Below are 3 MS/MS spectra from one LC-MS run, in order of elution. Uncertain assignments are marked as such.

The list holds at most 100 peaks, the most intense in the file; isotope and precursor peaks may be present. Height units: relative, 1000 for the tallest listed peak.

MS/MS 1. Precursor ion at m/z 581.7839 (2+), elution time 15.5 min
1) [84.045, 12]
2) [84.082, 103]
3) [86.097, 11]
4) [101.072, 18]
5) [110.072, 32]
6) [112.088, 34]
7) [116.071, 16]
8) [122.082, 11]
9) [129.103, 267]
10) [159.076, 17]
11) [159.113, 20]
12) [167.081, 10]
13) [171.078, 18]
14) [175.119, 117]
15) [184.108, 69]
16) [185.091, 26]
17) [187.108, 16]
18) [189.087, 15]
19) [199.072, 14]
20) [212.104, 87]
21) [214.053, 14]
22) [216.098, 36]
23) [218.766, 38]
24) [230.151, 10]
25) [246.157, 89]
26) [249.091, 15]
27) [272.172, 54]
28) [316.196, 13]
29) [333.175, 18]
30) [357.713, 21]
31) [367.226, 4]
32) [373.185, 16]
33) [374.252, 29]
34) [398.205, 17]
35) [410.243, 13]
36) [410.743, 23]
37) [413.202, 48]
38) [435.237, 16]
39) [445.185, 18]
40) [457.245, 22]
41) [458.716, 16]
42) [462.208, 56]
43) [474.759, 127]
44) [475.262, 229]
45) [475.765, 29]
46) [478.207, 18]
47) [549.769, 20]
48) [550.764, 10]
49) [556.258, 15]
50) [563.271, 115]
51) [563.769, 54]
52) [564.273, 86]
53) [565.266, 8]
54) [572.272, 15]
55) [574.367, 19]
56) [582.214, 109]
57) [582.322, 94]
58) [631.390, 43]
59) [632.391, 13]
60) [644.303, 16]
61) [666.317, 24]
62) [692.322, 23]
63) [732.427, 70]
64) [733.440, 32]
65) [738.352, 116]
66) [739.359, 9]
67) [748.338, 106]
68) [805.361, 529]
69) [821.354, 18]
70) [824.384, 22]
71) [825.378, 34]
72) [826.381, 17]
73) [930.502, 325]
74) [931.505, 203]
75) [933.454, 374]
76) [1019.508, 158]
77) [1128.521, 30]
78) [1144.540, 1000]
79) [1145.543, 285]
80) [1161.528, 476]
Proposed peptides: no peptide assigned
Neutral mass: 1161.553 Da

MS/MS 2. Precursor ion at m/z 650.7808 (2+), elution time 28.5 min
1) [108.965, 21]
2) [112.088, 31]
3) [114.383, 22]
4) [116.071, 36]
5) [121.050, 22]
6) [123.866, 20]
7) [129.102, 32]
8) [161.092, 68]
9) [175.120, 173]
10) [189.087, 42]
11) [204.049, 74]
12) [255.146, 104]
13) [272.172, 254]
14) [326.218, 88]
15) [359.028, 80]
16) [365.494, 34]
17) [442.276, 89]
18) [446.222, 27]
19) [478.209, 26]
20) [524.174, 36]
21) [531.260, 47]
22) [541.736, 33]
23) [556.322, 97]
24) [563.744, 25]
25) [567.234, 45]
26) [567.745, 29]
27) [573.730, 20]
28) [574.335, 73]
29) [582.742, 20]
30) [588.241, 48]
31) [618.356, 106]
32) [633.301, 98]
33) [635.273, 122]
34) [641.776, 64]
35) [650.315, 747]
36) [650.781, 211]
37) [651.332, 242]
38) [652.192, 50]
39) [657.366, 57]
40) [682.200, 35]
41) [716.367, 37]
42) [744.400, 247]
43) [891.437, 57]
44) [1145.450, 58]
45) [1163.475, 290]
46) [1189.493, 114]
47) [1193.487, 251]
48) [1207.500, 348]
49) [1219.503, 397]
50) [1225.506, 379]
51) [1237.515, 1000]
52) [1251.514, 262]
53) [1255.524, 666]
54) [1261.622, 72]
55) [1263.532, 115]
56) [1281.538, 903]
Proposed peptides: not identified
Neutral mass: 1299.547 Da

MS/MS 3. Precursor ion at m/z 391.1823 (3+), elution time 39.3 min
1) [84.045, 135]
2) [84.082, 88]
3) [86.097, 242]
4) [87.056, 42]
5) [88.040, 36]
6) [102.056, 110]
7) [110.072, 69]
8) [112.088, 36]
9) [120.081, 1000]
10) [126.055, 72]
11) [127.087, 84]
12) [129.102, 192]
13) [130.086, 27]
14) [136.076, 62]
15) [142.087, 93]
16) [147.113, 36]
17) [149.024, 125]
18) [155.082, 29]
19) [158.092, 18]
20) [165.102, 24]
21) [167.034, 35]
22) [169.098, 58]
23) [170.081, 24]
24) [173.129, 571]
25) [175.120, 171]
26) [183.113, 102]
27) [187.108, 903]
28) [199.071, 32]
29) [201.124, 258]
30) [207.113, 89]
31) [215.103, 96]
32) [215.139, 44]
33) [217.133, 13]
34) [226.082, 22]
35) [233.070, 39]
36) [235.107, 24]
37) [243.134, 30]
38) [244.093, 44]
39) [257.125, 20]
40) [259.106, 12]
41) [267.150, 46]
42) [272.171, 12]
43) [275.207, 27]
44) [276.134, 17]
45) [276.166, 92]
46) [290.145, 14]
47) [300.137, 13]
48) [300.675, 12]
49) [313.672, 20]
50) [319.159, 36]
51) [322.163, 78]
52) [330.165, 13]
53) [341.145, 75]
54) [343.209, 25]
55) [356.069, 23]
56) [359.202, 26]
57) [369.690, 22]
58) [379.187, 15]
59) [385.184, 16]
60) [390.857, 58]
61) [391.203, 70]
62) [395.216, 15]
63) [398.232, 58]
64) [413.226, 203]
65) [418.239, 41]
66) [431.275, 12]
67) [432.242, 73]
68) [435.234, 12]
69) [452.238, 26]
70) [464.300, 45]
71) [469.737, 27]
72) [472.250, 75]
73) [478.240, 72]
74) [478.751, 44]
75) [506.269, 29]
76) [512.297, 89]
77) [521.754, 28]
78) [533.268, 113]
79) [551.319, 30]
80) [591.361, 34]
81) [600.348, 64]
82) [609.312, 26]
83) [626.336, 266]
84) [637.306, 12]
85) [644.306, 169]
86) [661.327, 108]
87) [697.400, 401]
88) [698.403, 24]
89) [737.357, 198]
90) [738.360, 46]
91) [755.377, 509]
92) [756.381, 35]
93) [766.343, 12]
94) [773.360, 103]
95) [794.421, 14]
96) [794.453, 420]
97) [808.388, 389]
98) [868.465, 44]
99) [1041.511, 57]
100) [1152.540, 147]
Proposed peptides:
1) ESFFQDKDR (90%)
Molecular formula: C51H74N14O18
Precursor error: -4.7 ppm
Neutral mass: 1170.525 Da
Assignments:
  175.120 y1+
  290.145 y2+
  418.239 y3+
  533.268 y4+
  661.327 y5+
  808.388 y6+
  478.240 y7++
  319.159 y7+++
  521.754 y8++
  158.092 y1-NH3+
  644.306 y5-NH3+
  322.163 y5-H2O++
  199.071 b2-H2O+
  102.056 a1+
  385.184 prec-H2O+++
  84.045 Imm-E-H2O
  84.082 Imm-K-NH3
  88.040 Imm-D
  112.088 Imm-R-NH3
  120.081 Imm-F
Likely co-fragmented peptide: DVSLENVHTR, charge 3, m/z 390.53; its peaks: b2+ 215.103, y2+ 276.166, y3+ 413.226, y4+ 512.297, y5+ 626.336, y6+ 755.377, y7+ 868.465

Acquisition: Sample origin: Homo sapiens. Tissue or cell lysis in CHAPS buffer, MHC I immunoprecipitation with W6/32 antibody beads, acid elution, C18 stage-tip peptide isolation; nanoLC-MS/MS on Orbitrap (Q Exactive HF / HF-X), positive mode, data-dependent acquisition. The sample: extract: MHC class I immunoprecipitated peptides. No digest: the peptides were measured without adding a protease.